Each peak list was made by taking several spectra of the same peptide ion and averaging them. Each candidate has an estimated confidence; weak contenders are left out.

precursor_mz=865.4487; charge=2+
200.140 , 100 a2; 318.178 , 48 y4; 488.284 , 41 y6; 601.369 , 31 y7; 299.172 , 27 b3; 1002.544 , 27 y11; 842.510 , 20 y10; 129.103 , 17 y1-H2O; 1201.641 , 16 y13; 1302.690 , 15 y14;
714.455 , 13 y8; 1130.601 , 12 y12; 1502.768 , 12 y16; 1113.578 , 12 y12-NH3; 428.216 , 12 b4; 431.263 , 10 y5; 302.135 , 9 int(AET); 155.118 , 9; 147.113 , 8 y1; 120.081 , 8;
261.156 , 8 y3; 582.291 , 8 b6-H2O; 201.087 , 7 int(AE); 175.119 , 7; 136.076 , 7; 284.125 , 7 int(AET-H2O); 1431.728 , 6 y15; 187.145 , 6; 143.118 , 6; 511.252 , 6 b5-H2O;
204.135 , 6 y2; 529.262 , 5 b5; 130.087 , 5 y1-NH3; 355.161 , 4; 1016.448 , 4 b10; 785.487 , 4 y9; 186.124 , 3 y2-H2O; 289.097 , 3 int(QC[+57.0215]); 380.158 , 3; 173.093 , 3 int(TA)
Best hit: [+57.0215]-GIAETAQC[+57.0215]GAILGIGGGK
Conf.: confident
Other possibilities: none
Modified residues: carbamidomethylation on the N-terminus and carbamidomethylation on C8
Share of listed intensity explained: 91%
From protein: Glycerol dehydrogenase (gldA, P0A9S5)
Protein positions: 78-95
Order taken from the database: G1-I2

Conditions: The specimen is from Escherichia coli. Fragmentation = HCD.